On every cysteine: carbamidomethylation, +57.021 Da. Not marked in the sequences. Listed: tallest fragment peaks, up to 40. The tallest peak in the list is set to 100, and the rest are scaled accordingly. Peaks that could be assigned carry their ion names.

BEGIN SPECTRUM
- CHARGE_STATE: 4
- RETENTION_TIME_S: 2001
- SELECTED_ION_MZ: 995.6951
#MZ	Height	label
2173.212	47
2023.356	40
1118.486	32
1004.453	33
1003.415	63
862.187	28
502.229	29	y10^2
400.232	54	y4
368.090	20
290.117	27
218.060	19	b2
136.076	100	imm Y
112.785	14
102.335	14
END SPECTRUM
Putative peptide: GCYPIATNVGVLYADASGCYPNEAGVYNPAGM[Oxidation]ACPAGR (prob. 60%); or something else (prob. 40%)

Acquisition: The sample comes from Acanthamoeba castellanii str. Neff. Cysts bead-beaten, cyst walls purified on Percoll gradient and membrane filtration, reduced, alkylated, trypsin or chymotrypsin digestion; C18 nanoUPLC, 2-40% ACN gradient 40 or 90 min, Q Exactive or Q Exactive HF, data-dependent. Experimental condition: strain: Neff; material: purified mature cyst walls. Enzymatic digestion was performed using trypsin.